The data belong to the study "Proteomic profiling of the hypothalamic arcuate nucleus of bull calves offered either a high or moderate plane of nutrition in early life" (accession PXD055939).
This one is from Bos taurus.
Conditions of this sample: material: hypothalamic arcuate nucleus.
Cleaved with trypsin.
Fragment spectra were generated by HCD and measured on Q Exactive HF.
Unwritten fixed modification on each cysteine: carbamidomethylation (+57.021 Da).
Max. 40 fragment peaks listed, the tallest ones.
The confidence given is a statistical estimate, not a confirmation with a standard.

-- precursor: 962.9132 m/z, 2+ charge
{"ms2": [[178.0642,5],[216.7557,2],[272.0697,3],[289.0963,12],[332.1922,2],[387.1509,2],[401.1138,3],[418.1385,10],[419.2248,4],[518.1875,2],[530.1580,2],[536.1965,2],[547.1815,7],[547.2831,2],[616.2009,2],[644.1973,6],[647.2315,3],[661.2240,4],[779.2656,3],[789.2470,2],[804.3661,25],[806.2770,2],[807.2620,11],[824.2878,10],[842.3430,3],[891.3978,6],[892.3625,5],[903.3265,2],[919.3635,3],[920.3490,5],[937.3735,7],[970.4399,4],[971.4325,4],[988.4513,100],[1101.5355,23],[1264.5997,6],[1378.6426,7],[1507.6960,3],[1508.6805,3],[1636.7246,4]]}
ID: CQEENYLPSPCQSGQK (secure, 99%)
Mods: only the fixed ones | Molecular formula: C78H121N23O30S2 | Calculated monoisotopic mass: 1923.8091 Da | Mass error: +1.4 ppm | Intensity explained: 90% | Bonds covered: 11 of 15 | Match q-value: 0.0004 | Neutral mass: 1923.812 Da | Order not fixed by the main ion series: C1-Q2, P10-C11, G14-K16
Identified fragments:
mz,ion
272.0697,b2-NH3+
289.0963,b2+
332.1922,y3+
387.1509,int QEE
401.1138,b3-NH3+
418.1385,b3+
419.2248,y4+
530.1580,b4-NH3+
536.1965,int EENY
547.1815,b4+
547.2831,y5+
644.1973,b5-NH3+
661.2240,b5+
804.3661,y7+
806.2770,b6-H2O+
807.2620,b6-NH3+
824.2878,b6+
891.3978,y8+
919.3635,b7-H2O+
920.3490,b7-NH3+
937.3735,b7+
970.4399,y9-H2O+
971.4325,y9-NH3+
988.4513,y9+
1101.5355,y10+
1264.5997,y11+
1378.6426,y12+
1507.6960,y13+
1636.7246,y14+